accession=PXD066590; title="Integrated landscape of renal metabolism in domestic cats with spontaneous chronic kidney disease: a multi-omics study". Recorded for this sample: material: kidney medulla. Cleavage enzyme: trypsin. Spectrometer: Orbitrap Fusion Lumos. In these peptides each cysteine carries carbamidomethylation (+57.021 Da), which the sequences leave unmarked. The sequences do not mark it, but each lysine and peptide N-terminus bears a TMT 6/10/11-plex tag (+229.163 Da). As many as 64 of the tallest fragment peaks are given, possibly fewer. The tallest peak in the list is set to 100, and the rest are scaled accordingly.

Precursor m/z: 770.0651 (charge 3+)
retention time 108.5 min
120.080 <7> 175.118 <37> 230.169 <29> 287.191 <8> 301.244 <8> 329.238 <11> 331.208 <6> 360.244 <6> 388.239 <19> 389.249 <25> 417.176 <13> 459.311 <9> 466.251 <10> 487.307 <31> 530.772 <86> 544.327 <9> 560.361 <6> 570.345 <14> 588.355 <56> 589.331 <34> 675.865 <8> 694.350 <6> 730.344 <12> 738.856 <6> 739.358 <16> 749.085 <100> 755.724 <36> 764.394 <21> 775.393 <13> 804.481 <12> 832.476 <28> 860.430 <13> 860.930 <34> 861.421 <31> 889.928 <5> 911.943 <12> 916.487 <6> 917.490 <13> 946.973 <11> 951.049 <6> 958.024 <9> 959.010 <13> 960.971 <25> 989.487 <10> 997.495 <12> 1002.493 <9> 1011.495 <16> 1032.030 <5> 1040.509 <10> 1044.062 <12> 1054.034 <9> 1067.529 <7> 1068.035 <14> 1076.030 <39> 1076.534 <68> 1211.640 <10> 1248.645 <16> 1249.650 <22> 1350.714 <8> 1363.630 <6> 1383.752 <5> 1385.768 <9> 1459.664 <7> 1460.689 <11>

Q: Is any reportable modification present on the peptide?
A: No modifications to list.

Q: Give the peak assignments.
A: 175.118 y1, 389.249 y3, 589.331 y5, 775.393 y7, 466.251 y8 2+, 530.772 y9 2+, 738.856 y13 2+, 960.971 y17 2+, 1011.495 y18 2+, 287.191 b1, 388.239 b2, 487.307 b3, 588.355 b4, 832.476 b6, 1248.645 b10, 860.430 b14 2+, 1067.529 b18 2+, 730.344 y13-NH3 2+, 570.345 b4-H2O, 360.244 a2, 459.311 a3, 560.361 a4, 804.481 a6, 764.394 precursor-NH3 3+, 417.176 int PGFD, 120.080 F immonium, 230.169 cleaved tag, 1068.035 b18 2+ isotope, 1249.650 b10 isotope

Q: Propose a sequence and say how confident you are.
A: GTVTPFPGFDERADAETLR
Assignment confidence: 99%
Alternatives: nothing close

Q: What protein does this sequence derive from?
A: Annexin (ANXA5, A0ABI7XV86), residues 9 to 27.